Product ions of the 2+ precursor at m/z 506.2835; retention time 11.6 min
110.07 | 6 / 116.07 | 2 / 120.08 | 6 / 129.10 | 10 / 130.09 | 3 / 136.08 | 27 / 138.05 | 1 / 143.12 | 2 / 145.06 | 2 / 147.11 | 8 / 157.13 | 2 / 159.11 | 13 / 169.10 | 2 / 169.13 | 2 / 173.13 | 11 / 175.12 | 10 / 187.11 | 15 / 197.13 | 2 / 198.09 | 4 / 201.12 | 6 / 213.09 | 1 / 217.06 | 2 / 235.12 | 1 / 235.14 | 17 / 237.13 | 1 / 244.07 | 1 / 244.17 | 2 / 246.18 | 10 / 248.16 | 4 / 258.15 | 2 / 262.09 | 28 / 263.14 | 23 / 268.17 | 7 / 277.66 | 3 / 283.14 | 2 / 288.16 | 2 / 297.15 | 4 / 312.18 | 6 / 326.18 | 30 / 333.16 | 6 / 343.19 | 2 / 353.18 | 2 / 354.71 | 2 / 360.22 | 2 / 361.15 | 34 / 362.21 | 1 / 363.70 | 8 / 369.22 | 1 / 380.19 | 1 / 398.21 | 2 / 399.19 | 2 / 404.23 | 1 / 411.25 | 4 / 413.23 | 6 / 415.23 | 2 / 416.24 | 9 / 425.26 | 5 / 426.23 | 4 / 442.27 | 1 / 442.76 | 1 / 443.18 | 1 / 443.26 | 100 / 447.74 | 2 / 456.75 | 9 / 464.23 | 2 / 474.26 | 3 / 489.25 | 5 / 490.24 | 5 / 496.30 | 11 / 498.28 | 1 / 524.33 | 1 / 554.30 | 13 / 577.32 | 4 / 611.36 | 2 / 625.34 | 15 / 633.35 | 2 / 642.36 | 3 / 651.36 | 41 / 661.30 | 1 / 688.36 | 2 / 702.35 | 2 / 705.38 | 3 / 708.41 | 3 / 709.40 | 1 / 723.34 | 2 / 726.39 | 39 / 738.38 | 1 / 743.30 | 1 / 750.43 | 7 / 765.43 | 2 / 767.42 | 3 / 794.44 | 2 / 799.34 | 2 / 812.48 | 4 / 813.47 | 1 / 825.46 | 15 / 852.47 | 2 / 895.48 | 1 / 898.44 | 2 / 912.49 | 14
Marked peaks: 110.07 = immonium H | 159.11 = a2 | 169.10 = b2-H2O | 175.12 = y1 | 187.11 = b2 | 268.17 = b3-H2O | 288.16 = int(SVT) | 312.18 = y2 | 363.70 = y6^2 | 369.22 = b4-H2O | 404.23 = y7-H2O^2 | 413.23 = y7^2 | 425.26 = y3 | 447.74 = y8-H2O^2 | 456.75 = y8^2 | 496.30 = y4 | 625.34 = y5 | 726.39 = y6 | 825.46 = y7 | 912.49 = y8
Candidate peptides:
  VSVTEAIHR (confident, 99%)
Formula: C43H74N14O14
Monoisotopic mass: 1010.5509 Da
Explained intensity: 26%
Bond coverage: 8 of 8
Stretches of unproven order: none
Apparently also in the isolation window: QEYDESGPSIVHR (3+), giving 411.25 = y3 | 524.33 = y4 | 611.36 = y5 | 852.47 = y8

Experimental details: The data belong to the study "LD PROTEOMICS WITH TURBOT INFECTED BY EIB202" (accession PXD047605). In terms of species, the sample is from Scophthalmus maximus. Conditions of this sample: material: liver lipid droplets; time: 48 hours post-injection; treatment: PBS injection (control). Protease for the digest: trypsin. Mass spectrometer Q Exactive HF, fragmentation HCD.